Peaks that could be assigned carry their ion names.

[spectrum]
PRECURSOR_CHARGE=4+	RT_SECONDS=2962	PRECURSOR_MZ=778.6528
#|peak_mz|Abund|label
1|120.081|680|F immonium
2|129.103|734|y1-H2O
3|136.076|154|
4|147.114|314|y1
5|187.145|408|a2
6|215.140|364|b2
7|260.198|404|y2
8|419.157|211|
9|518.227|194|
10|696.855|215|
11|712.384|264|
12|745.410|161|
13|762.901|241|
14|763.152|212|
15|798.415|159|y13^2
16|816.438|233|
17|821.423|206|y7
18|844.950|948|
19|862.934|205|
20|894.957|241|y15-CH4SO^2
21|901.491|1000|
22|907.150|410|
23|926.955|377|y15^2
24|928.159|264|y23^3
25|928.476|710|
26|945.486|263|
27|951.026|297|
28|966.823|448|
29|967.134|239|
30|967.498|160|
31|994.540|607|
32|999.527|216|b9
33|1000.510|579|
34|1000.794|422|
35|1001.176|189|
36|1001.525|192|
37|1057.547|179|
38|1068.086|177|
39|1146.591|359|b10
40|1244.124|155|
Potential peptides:
1. ITDPAKLMEFIEQEEKM[+15.9949]LKDM[+15.9949]VAEIK (confidence 0.90)
PTMs: oxidation on M17 and oxidation on M21
Molecular formula: C136H227N31O45S3
Precursor mass error: +7.4 ppm
Precursor neutral mass: 3110.582 Da
Residues whose order the peaks leave open: I1-T2, P4-E9, E12-Q13, E14-K19, D20-E24

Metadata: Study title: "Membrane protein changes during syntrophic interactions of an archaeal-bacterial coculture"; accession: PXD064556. Species in the dataset: Nitratidesulfovibrio vulgaris str. Hildenborough and Methanococcus maripaludis S2. Digestion of the proteins employed trypsin. Note that the data were acquired on Orbitrap Exploris 480 with HCD fragmentation.